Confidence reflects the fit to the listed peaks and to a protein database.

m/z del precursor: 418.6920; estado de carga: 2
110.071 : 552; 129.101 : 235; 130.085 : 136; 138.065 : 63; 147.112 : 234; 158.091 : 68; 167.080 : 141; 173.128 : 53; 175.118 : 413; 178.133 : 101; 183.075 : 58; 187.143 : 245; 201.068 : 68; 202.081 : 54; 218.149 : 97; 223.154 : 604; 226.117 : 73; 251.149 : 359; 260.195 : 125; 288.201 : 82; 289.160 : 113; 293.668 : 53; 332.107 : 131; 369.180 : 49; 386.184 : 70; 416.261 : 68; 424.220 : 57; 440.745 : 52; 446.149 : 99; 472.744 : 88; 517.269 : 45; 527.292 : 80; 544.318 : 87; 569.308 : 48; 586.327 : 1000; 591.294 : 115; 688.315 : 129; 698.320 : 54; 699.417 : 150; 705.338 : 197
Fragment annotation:
147.112  y1 +K
260.195  y2 +I
591.294  y5 +SDE
705.338  y6 +N
129.101  y1-H2O
130.085  y1-NH3
688.315  y6-NH3
Interpretation: MNSDEIK
Reliability: 90%
Formula: C33H57N9O14S | Error: -6.1 ppm | Backbone bonds with an ion: 4 of 6 | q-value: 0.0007 | From protein: Large subunit GTPase 1 homolog (LSG1, Q9H089) | Stretches of unproven order: S3-E5

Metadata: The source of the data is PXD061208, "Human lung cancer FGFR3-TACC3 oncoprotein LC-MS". The biological material was derived from Homo sapiens. Sample conditions: strain: A549; material: cell lysate immunoprecipitate; extract: anti-FLAG immunoprecipitation. Proteolysis was carried out with trypsin. Run on Orbitrap Exploris 480, fragmented with HCD.